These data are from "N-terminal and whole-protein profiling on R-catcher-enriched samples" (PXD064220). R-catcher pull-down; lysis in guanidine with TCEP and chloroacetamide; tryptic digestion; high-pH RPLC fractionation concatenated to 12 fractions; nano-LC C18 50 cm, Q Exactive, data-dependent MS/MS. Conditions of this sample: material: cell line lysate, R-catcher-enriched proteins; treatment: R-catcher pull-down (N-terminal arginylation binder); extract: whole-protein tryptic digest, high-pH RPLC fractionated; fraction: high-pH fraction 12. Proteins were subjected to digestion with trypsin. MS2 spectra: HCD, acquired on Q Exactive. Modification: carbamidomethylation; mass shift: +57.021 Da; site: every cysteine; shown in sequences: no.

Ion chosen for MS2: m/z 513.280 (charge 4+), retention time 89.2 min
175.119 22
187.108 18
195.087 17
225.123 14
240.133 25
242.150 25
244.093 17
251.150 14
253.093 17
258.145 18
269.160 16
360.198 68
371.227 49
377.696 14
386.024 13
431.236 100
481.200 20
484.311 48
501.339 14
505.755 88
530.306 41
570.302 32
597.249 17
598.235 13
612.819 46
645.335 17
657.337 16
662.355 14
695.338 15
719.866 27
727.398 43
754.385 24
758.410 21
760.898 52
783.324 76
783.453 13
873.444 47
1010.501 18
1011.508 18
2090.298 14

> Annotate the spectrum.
{"y1 +R": 175.119, "y3 +NA": 360.198, "y4 +A": 431.236, "y5 +V": 530.306, "y6 +D": 645.335, "y7 +L": 758.410, "y8 +D": 873.444, "y9 +H": 1010.501, "y9 2+": 505.755, "y11 2+ +TL": 612.819, "y12 2+ +V": 662.355, "y13 2+ +D": 719.866, "b2 +KE": 258.145, "b3 +I": 371.227, "b4 +I": 484.311, "b6 +QD": 727.398, "b13 2+": 760.898, "b2-H2O": 240.133, "int. IQ": 242.150, "int. QD": 244.093, "int. LH": 251.150, "int. HD": 253.093, "int. HDLD": 481.200, "y9 13C": 1011.508}

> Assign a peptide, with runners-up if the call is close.
KEIIQDVTLHDLDVANAR [0.99]

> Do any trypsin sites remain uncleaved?
1; cleavage was missed after K1.